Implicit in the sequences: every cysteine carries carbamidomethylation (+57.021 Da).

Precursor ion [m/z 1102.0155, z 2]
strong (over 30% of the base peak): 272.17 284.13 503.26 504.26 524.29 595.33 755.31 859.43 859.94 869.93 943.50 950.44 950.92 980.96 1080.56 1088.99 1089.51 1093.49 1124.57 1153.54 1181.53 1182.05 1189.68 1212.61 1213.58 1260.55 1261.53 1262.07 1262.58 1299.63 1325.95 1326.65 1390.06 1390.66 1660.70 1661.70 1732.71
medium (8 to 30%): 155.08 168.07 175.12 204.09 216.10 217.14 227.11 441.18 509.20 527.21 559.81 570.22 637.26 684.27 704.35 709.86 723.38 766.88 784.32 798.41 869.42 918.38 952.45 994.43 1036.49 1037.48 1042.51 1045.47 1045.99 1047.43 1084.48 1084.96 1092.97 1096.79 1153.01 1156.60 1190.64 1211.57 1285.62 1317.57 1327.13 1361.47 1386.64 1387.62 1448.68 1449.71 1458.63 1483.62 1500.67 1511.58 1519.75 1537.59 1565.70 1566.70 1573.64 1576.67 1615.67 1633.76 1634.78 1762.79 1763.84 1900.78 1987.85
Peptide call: SSEHENAYENVPEEEGKVR (90%)
Elemental formula: C91H139N27O37
Error: +15.4 ppm
Cleavages seen: 10 of 18
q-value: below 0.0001
From protein: PDZK1-interacting protein 1 (PDZK1IP1, Q13113)
Position in protein: 92-110
Taxon: Homo sapiens
Neutral mass: 2202.016 Da
Marked peaks: 175.12 -> y1, 441.18 -> b4, 570.22 -> b5, 684.27 -> b6, 755.31 -> b7, 918.38 -> b8, 943.50 -> y8, 950.44 -> y16²⁺, 1047.43 -> b9, 1093.49 -> precursor-NH3²⁺, 1156.60 -> y10, 1519.75 -> y13, 1615.67 -> b14

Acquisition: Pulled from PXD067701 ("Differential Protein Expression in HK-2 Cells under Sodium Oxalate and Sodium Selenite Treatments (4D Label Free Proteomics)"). The biological material was derived from Homo sapiens. For digestion, trypsin was used. Measured on Q Exactive (HCD).